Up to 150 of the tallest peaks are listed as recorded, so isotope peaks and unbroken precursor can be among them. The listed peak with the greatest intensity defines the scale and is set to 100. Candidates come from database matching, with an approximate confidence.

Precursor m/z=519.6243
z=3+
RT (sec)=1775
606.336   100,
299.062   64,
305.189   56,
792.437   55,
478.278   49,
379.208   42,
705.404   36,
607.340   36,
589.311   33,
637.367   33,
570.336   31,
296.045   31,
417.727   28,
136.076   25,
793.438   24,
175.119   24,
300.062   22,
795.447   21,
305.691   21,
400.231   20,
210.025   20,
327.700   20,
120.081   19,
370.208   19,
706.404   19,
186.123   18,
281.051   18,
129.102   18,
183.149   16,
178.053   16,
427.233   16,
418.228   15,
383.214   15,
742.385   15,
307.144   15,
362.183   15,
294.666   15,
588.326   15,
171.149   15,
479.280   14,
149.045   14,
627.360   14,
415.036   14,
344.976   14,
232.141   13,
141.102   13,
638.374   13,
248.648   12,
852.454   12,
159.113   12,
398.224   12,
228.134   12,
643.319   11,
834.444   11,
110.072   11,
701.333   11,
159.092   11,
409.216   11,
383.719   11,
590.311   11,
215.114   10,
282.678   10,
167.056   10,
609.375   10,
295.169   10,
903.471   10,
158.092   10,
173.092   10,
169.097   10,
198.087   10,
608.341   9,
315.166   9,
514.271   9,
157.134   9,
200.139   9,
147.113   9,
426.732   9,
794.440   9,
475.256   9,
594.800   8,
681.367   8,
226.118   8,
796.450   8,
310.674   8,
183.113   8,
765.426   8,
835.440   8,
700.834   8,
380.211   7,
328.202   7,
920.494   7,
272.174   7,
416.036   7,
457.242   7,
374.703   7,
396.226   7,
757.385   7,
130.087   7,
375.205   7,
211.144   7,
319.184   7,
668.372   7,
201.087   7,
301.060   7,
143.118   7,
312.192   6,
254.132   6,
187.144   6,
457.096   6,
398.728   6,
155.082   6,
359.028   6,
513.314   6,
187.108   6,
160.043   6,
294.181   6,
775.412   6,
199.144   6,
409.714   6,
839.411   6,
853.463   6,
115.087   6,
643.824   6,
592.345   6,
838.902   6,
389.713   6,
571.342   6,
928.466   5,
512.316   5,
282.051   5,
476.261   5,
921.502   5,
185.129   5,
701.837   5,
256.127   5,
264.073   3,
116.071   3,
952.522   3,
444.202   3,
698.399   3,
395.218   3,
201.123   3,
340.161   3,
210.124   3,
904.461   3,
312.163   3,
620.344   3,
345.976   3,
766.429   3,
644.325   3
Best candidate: [+57.0215]-PSKGPLQSVQVFGR (70%) / PSK[+57.0215]GPLQSVQVFGR (15%)
Too few site-determining ions to place the modification firmly.
Source protein: Small ribosomal subunit protein uS9 (RPS16, P62249); Position in protein: 2-15; Measured neutral mass: 1555.851 Da
Interpreted peaks under the best match: 120.081 imm. F; 155.082 b1; 158.092 y1-NH3; 159.113 int. SV-CO; 169.097 int. SV-H2O; 175.119 y1; 183.149 int. PL-CO; 186.123 int. KG; 187.108 int. SV; 200.139 int. VQ-CO; 211.144 int. PL; 215.114 y2-NH3; 228.134 int. VQ; 232.141 y2; 254.132 b5-NH3 2+; 310.674 b6-NH3 2+; 315.166 int. QSV; 319.184 b6 2+; 362.183 y3-NH3; 370.208 b3; 374.703 b7-NH3 2+; 375.205 int. QVF; 379.208 y3; 380.211 y3 isotope; 383.214 b7 2+; 383.719 b7 2+ isotope; 396.226 int. GPLQ; 409.216 b4-H2O; 417.727 b8-H2O 2+; 418.228 b8-H2O 2+ isotope; 426.732 b8 2+; 427.233 b4; 478.278 y4; 479.280 y4 isotope; 589.311 y5-NH3; 590.311 y5-NH3 isotope; 606.336 y5; 607.340 y5 isotope; 608.341 y5 2nd isotope; 609.375 a6; 620.344 b6-NH3; 637.367 b6; 638.374 b6 isotope; 705.404 y6; 706.404 y6 isotope; 765.426 b7; 766.429 b7 isotope; 775.412 y7-NH3; 792.437 y7; 793.438 y7 isotope; 794.440 y7 2nd isotope; 834.444 b8-H2O; 852.454 b8; 853.463 b8 isotope; 903.471 y8-NH3; 920.494 y8; 921.502 y8 isotope

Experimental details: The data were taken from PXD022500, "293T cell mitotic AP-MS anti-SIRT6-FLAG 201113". Origin (species): Homo sapiens. Experimental condition: strain: HEK293T; material: cells; treatment: paclitaxel (mitotic arrest); time: mitosis; medium: DMEM with 10% fetal bovine serum; extract: anti-FLAG immunoprecipitation, in-gel digest. Protein digestion was performed with trypsin. Fragmentation was carried out by HCD, with Q Exactive HF as the instrument.